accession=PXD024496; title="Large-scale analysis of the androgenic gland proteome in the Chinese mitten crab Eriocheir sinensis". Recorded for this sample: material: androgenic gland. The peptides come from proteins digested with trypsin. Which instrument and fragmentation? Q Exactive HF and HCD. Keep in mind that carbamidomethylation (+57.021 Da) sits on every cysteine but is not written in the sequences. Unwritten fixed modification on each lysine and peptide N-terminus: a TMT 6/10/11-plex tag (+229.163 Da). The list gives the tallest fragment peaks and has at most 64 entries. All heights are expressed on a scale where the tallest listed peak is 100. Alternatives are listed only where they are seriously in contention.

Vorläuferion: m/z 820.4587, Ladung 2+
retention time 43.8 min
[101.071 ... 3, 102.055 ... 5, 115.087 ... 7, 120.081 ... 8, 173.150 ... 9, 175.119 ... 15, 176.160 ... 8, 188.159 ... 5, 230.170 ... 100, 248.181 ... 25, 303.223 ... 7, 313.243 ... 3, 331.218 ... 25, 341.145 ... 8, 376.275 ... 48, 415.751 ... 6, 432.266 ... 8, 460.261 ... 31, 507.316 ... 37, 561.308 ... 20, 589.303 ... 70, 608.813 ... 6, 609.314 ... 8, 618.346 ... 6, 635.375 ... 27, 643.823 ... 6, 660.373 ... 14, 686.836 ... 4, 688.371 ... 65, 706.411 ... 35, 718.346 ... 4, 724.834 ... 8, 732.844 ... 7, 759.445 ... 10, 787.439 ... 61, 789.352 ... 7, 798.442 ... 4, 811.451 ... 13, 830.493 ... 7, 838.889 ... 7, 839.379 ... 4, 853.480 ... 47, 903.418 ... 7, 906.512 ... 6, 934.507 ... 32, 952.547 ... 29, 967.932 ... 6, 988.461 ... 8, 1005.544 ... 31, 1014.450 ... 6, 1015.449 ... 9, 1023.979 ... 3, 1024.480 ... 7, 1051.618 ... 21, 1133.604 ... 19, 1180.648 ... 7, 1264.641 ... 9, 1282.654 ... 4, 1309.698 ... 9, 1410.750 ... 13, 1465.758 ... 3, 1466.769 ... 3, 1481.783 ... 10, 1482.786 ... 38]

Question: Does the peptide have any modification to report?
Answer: Modifications to report: none.

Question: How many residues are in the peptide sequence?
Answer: Residues: 10.

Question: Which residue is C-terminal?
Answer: Lysine (K).

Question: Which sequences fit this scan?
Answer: TEEVVFAQMK
Conf.: 0.99

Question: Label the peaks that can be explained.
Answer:
376.28	y(1)
507.32	y(2)
635.38	y(3)
706.41	y(4)
853.48	y(5)
952.55	y(6)
1051.62	y(7)
1180.65	y(8)
1309.70	y(9)
331.22	b(1)
460.26	b(2)
589.30	b(3)
688.37	b(4)
787.44	b(5)
934.51	b(6)
1005.54	b(7)
1133.60	b(8)
1264.64	b(9)
618.35	y(3)-NH3
303.22	a(1)
432.27	a(2)
561.31	a(3)
660.37	a(4)
759.45	a(5)
906.51	a(6)
811.45	precursor-H2O 2+
101.07	imm. Q
102.06	imm. E
120.08	imm. F
230.17	cleaved tag